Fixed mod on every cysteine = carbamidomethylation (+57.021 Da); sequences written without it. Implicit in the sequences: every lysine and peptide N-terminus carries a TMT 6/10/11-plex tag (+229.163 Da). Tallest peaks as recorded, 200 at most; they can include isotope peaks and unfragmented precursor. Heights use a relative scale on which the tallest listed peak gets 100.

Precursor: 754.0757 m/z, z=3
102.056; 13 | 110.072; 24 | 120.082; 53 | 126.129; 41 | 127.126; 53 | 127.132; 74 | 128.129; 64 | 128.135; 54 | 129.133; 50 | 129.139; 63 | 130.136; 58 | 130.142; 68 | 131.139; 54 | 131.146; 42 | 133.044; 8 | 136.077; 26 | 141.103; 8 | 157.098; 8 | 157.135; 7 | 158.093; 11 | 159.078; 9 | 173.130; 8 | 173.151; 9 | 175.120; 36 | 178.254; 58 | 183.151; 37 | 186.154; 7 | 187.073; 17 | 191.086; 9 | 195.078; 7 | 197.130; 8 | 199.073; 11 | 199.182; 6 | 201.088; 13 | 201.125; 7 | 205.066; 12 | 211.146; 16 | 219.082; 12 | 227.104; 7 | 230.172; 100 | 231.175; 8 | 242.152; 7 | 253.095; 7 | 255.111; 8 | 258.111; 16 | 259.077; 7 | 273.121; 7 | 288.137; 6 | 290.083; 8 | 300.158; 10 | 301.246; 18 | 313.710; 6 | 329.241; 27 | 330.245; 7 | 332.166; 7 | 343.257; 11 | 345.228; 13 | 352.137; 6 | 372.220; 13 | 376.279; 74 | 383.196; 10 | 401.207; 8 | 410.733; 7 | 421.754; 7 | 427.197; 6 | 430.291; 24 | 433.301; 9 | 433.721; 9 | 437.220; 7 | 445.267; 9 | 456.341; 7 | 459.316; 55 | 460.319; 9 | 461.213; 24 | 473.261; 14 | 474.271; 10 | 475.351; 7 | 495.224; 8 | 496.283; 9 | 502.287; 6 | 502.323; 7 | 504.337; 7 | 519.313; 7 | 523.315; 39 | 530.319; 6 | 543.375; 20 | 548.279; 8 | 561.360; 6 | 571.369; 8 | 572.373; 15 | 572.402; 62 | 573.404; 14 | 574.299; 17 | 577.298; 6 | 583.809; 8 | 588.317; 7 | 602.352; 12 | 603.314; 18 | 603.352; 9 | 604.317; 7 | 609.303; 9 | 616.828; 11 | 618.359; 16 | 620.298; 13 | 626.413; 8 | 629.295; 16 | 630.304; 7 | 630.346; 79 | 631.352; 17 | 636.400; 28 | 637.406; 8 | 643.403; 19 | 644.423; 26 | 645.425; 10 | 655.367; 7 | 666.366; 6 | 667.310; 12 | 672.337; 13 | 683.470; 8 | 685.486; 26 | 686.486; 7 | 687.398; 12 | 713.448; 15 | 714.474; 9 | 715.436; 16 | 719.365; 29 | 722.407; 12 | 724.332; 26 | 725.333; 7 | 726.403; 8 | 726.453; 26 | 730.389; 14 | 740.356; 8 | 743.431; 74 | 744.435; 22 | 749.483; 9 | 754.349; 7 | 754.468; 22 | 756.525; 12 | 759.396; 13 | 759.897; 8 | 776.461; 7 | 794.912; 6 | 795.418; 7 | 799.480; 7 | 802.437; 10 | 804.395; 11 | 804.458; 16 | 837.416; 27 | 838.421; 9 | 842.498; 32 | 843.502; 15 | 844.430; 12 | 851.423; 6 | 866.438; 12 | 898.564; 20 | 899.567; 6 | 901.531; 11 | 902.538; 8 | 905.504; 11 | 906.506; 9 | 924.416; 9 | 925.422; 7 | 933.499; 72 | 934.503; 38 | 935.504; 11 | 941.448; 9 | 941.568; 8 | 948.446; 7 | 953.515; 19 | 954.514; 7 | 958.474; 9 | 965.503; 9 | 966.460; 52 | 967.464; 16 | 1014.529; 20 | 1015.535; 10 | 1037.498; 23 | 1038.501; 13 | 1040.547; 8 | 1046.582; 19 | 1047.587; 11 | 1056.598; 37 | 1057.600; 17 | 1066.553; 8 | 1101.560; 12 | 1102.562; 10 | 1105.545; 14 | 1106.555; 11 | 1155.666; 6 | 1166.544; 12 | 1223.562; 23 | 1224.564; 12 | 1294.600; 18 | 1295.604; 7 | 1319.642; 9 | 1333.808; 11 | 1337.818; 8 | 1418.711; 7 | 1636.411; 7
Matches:
1. TNGQIVVDVFNNGVLGNDR [99%]
Mods: only the fixed ones
Protein: TRAP dicarboxylate transporter, DctP subunit (Dhaf_4633, B8FXN3)
Protein positions: 71-89
Taxon: Desulfitobacterium hafniense
Precursor neutral mass: 2259.205 Da
Stretches of unproven order: G13-V14, G16-D18
Peak identities: 230.172 whole tag; 630.346 b4; 127.132 tag reporter; 743.431 b5; 130.142 tag reporter; 128.129 tag reporter; 129.139 tag reporter; 130.136 tag reporter; 131.139 tag reporter; 128.135 tag reporter; 120.082 F immonium; 127.126 tag reporter; 129.133 tag reporter; 131.146 tag reporter; 126.129 tag reporter; 1056.598 b8; 175.120 y1; 842.498 b6; 461.213 y4; 744.435 b5 isotope; 631.352 b4 isotope; 1057.600 b8 isotope; 574.299 y5; 715.436 a5; 843.502 b6 isotope; 1105.545 y10; 730.389 y7; 759.396 y14++; 844.430 y8; 602.352 a4; 158.093 y1-NH3; 1106.555 y10 isotope; 958.474 y9; 603.352 a4 isotope; 965.503 y18++; 1319.642 y12; 941.448 y9-NH3; 445.267 b2; 231.175 whole tag isotope; 759.897 y14++ isotope; 941.568 b7; 726.403 b5-NH3; 273.121 y2-NH3; 1418.711 y13; 502.287 b3; 1155.666 b9

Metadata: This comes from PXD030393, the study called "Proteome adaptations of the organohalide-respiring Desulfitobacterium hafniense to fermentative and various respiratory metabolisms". Source species: Desulfitobacterium hafniense DCB-2. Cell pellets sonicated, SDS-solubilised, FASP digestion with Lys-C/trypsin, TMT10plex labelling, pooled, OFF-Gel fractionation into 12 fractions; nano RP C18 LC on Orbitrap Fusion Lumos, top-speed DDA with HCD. Sample details: strain: DCB-2; material: cells; extract: OFF-Gel peptide fraction; fraction: 01. The digestion used trypsin. Instrument used: Orbitrap Fusion Lumos. Fragmentation used: HCD.